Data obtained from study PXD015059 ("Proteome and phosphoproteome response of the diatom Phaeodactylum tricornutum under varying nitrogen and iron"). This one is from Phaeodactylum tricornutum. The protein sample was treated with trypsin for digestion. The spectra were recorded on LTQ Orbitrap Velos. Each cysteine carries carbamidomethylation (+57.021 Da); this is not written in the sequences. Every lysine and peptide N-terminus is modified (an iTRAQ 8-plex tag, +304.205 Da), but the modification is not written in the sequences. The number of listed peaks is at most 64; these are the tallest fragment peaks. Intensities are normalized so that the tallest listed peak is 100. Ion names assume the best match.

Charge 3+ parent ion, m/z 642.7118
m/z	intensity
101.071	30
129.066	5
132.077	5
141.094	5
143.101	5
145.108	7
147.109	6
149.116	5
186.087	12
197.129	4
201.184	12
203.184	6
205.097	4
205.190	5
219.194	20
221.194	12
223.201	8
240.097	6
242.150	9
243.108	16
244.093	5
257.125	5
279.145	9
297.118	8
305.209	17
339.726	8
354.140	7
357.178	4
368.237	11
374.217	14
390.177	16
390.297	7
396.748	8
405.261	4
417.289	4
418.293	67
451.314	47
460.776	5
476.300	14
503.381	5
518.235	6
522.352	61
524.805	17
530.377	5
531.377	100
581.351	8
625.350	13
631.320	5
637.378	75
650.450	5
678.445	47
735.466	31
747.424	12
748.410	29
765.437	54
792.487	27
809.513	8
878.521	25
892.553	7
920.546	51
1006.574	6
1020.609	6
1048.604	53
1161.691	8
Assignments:
- 451.314: y1 +K
- 522.352: y2 +A
- 637.378: y3 +D
- 765.437: y4 +Q
- 878.521: y5 +L
- 1006.574: y6 +Q
- 418.293: b1 +L
- 531.377: b2 +I
- 678.445: b3 +F
- 735.466: b4 +G
- 792.487: b5 +G
- 920.546: b6 +Q
- 1048.604: b7 +Q
- 1161.691: b8 +L
- 747.424: y4-H2O
- 748.410: y4-NH3
- 374.217: y4-H2O 2+
- 390.297: a1
- 503.381: a2
- 650.450: a3
- 892.553: a6
- 1020.609: a7
- 186.087: internal-GQ
- 205.097: internal-FG
- 242.150: internal-QL
- 243.108: internal-GGQ
- 244.093: internal-QD
- 257.125: internal-QQ
- 390.177: internal-FGGQ
- 101.071: imm. Q
- 305.209: intact tag
Candidates:
  LIFGGQQLQDAK (confidence 0.99)
Intensity explained: 77%
Species: Phaeodactylum tricornutum
Neutral mass: 1925.114 Da
Order not fixed by the main ion series: none